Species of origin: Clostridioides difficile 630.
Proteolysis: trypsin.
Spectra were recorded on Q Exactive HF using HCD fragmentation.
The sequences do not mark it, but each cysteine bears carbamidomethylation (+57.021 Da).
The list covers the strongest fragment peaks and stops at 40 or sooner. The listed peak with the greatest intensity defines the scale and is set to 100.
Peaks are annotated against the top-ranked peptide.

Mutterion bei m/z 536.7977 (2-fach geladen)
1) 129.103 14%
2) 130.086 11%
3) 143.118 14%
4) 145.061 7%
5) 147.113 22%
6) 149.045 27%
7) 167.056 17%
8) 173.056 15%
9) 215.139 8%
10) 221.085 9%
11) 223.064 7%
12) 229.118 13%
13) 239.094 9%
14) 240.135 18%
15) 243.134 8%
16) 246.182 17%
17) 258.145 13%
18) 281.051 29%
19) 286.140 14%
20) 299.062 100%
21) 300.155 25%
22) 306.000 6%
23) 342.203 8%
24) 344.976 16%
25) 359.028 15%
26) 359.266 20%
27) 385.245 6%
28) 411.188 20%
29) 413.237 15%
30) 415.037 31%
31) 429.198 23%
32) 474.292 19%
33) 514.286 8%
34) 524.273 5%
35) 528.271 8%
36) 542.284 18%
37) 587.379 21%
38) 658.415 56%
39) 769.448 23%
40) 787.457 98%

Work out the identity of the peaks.
147.113 -> y1, 246.182 -> y2, 359.266 -> y3, 474.292 -> y4, 587.379 -> y5, 658.415 -> y6, 787.457 -> y7, 173.056 -> b2, 286.140 -> b3, 129.103 -> y1-H2O, 130.086 -> y1-NH3, 769.448 -> y7-H2O, 145.061 -> a2, 258.145 -> a3, 215.139 -> int. IE-CO, 229.118 -> int. LD, 243.134 -> int. IE, 300.155 -> int. GIE, 342.203 -> int. LDL, 413.237 -> int. ALDL, 429.198 -> int. EALD

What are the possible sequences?
DGIEALDLVK
Confidence: almost certain

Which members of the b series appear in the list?
b2 and b3.